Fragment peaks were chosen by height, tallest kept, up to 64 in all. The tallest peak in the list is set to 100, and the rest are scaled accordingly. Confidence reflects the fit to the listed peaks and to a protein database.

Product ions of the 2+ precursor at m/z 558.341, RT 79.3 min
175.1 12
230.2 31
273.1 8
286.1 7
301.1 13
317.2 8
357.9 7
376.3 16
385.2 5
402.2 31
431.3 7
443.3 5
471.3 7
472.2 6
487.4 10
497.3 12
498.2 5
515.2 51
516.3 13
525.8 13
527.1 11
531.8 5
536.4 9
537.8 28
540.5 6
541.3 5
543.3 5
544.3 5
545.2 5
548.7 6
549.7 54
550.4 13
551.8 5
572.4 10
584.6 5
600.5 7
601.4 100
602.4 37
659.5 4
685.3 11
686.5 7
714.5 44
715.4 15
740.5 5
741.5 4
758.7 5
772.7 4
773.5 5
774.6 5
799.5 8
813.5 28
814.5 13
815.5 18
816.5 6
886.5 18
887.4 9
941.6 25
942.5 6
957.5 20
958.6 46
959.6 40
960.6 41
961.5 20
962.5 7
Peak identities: 175.1 = y1; 402.2 = y3; 515.2 = y4; 572.4 = y5; 685.3 = y6; 799.5 = y7; 317.2 = b1; 431.3 = b2; 544.3 = b3; 601.4 = b4; 714.5 = b5; 813.5 = b6; 941.6 = b7; 286.1 = y2-NH3; 385.2 = y3-NH3; 497.3 = y4-H2O; 549.7 = precursor-H2O^2+; 498.2 = y4-H2O isotope; 602.4 = b4 isotope; 715.4 = b5 isotope; 814.5 = b6 isotope; 942.5 = b7 isotope
Top candidate: (+229.16)-SNLGLVQR, 0.99
Chemical formula: C45[13C]4H87N14[15N]O14
Calculated monoisotopic mass: 1114.6661 Da
Matched intensity: 50%
Bond coverage: 7 of 7
Organism: Homo sapiens
Measured neutral mass: 1114.667 Da

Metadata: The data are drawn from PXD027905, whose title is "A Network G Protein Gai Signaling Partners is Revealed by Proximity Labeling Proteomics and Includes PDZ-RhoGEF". Sample origin: Homo sapiens. Peptides were generated by digestion with trypsin. The measurements used Orbitrap Fusion as the mass spectrometer and CID for fragmentation. Fragment m/z values are accurate only to about 0.5.